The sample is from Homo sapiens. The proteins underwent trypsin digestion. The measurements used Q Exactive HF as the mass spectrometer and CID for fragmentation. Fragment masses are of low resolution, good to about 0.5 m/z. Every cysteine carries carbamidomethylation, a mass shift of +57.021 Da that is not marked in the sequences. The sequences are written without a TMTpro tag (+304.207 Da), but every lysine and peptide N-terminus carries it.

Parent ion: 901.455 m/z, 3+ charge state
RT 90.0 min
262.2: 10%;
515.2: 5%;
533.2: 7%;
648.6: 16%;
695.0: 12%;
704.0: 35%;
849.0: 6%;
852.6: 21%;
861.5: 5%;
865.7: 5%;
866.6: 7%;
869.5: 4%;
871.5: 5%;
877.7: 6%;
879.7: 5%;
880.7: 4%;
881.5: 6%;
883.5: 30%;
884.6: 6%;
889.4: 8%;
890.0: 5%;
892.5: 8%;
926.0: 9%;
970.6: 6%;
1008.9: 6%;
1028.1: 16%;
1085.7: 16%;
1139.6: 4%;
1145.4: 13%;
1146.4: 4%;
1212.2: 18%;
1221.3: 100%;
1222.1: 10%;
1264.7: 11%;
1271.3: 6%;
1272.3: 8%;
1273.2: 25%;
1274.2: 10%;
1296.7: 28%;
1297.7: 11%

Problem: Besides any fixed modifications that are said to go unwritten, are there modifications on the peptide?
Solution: No reportable modification.

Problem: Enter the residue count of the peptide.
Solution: The peptide has 18 residues.

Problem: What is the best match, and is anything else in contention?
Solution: KDELSDWSLAGEDDRDSR (firm)

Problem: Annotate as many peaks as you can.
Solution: 262.2 y2, 515.2 y4-H2O, 533.2 y4, 648.6 y5, 695.0 y12-H2O++, 704.0 y12++, 852.6 b2, 861.5 y15++, 877.7 b10++, 892.5 y7, 926.0 y16++, 970.6 b12++, 1028.1 b13++, 1085.7 b14++, 1212.2 b16-H2O++, 1221.3 b16++, 1264.7 b17++, 1296.7 b6, 1297.7 b6 isotope

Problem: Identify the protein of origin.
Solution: RNA-binding protein FXR1 (FXR1, P51114), residues 416 to 433.

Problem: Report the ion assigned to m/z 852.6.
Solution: The identity of the m/z 852.6 peak is b2: the first 2 residues (KD), charge 1+.

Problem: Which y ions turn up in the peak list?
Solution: y2, y4, y5, y7, y12, y15 and y16.